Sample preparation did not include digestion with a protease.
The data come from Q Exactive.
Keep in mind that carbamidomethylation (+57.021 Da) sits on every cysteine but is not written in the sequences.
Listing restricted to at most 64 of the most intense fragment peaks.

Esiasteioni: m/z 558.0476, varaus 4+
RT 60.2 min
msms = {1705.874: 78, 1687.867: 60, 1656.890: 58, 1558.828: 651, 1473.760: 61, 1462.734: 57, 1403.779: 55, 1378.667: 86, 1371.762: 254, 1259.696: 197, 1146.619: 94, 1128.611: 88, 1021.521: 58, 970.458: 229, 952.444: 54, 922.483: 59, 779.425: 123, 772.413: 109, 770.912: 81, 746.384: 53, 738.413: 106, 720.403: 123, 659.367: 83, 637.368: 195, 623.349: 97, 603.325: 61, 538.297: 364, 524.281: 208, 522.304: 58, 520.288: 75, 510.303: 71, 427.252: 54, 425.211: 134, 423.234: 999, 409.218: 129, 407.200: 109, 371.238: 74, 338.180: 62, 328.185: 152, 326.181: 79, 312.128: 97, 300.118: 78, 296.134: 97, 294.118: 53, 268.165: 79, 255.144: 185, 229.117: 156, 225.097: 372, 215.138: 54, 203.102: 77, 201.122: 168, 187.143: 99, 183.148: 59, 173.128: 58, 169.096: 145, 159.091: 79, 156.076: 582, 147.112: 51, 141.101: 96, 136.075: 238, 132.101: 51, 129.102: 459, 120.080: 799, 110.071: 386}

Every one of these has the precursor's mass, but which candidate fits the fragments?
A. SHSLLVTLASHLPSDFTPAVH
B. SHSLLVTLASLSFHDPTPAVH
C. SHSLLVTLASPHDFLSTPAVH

A = SHSLLVTLASHLPSDFTPAVH. Ion types: b and y; matched: 18 for A, 14 for B and 14 for C.

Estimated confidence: 0.99
Assignments:
y4: 423.234
imm F: 120.080
b15: 1558.828
y1: 156.076
imm H: 110.071
b2: 225.097
b5: 538.297
y9: 970.458
y5: 524.281
b12: 1259.696
b6: 637.368
y2: 255.144
int(SL): 201.122
int(PA): 169.096
b4: 425.211
int(LASH): 409.218
b7-H2O: 720.403
b4-H2O: 407.200
b7: 738.413
int(TL-CO): 187.143
b3: 312.128
int(ASH): 296.134
int(PA-CO): 141.101
b11: 1146.619
b11-H2O: 1128.611
y13: 1378.667
b15-H2O++: 770.912
int(PAV): 268.165
y3: 326.181
b16: 1705.874
int(PSD): 300.118
a5: 510.303
int(HSL): 338.180
y14-H2O: 1473.760
b16-H2O: 1687.867
int(SL-CO): 173.128
int(TL): 215.138
y9-H2O: 952.444
b3-H2O: 294.118
y14++: 746.384